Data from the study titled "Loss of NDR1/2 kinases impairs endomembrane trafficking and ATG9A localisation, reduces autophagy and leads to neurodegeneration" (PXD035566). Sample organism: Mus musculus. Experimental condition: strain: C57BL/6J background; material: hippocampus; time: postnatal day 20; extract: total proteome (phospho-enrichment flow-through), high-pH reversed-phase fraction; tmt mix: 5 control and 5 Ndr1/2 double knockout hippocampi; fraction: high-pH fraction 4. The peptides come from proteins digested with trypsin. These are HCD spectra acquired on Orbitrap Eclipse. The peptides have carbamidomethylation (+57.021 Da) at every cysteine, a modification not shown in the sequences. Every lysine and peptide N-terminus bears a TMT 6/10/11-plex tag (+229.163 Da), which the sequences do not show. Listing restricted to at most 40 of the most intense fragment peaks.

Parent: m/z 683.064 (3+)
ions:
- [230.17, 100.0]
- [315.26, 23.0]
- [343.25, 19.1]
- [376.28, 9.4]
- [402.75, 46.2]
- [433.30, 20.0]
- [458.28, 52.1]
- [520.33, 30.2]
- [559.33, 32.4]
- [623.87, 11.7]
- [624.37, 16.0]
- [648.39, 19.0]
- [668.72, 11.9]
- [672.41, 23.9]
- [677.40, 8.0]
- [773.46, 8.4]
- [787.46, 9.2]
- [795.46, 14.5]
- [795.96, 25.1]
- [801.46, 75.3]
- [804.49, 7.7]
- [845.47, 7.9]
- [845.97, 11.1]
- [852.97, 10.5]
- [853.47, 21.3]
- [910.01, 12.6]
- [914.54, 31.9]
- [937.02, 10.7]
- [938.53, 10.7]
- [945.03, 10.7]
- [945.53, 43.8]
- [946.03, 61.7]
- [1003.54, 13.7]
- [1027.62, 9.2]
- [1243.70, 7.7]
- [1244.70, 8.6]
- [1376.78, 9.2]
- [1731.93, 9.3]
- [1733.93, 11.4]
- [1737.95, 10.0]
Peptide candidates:
1. IDTIEIITDRQSGK (confidence 99%)
PTMs: only the fixed ones; Chemical formula: C83[13C]8H157N21[15N]2O29; Explained intensity: 75%; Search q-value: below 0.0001; Observed mass: 2046.170 Da
Assigned peaks:
m/z 230.17: cleaved tag
m/z 801.46: b5
m/z 458.28: b2
m/z 402.75: y5++
m/z 559.33: b3
m/z 914.54: b6
m/z 520.33: y3
m/z 795.96: y12++ 13C
m/z 672.41: b4
m/z 315.26: a1
m/z 853.47: y13++ 13C
m/z 433.30: y2
m/z 343.25: b1
m/z 648.39: y4
m/z 624.37: y9++ 13C
m/z 795.46: y12++
m/z 1003.54: y7-NH3
m/z 623.87: y9++
m/z 852.97: y13++
m/z 376.28: y1
m/z 1027.62: b7
m/z 787.46: y5-NH3
m/z 1244.70: b9 13C
m/z 773.46: a5
m/z 677.40: parent-NH3+++
m/z 1243.70: b9
m/z 804.49: y5